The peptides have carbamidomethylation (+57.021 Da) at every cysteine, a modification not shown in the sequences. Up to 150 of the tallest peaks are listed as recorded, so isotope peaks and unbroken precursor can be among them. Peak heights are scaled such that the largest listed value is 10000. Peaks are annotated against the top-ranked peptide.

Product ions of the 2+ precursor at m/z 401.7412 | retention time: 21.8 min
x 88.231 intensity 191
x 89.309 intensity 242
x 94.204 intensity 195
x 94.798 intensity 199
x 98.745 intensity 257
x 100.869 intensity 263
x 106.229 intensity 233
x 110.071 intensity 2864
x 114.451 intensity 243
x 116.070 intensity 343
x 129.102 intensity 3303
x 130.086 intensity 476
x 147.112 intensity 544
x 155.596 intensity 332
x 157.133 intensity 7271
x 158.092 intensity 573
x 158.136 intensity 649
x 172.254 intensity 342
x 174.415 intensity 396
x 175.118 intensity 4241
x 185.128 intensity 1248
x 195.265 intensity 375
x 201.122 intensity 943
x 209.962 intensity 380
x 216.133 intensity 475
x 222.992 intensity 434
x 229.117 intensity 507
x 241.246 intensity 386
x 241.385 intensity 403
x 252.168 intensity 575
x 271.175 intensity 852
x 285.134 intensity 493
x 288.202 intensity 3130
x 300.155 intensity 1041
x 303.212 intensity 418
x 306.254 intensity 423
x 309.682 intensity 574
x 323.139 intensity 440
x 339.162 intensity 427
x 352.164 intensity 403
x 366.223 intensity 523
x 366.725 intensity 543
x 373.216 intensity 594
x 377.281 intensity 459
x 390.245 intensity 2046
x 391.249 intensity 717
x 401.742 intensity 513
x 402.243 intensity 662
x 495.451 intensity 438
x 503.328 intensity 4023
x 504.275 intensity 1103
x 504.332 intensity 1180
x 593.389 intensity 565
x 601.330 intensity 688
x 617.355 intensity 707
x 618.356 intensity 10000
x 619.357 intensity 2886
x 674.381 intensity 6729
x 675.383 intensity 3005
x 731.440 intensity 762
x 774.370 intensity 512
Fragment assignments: y1 175.118; y2 303.212; y3 390.245; y4 503.328; y4++ 252.168; y5 618.356; y5++ 309.682; y6 731.440; y6++ 366.223; b2 185.128; b3 300.155; y1-NH3 158.092; y3-NH3 373.216; y5-NH3 601.330; a2 157.133; prec++ 401.742; int(LS) 201.122; int(SK) 216.133; int(LD) 229.117; a2 iso1 158.136; y3 iso1 391.249; y4 iso1 504.332; y5 iso1 619.357
Best match: ALDLSKR
Est. probability: 99%
Molecular formula: C34H63N11O11 | Theoretical neutral mass: 801.4709 Da | Mass error: -3.7 ppm | Cleavages seen: 6 of 6 | Protein match: histidine kinase (Fjoh_2085, A5FI60) | Location: 97-103 | Species: Flavobacterium johnsoniae | Order taken from the database: none

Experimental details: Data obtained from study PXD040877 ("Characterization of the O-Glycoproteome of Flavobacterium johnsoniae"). Organism: Flavobacterium johnsoniae UW101. Conditions of this sample: strain: UW101; extract: SDS-PAGE gel bands, trypsin digest. Proteolytic enzyme: trypsin. Note that the instrument was Orbitrap Fusion Lumos.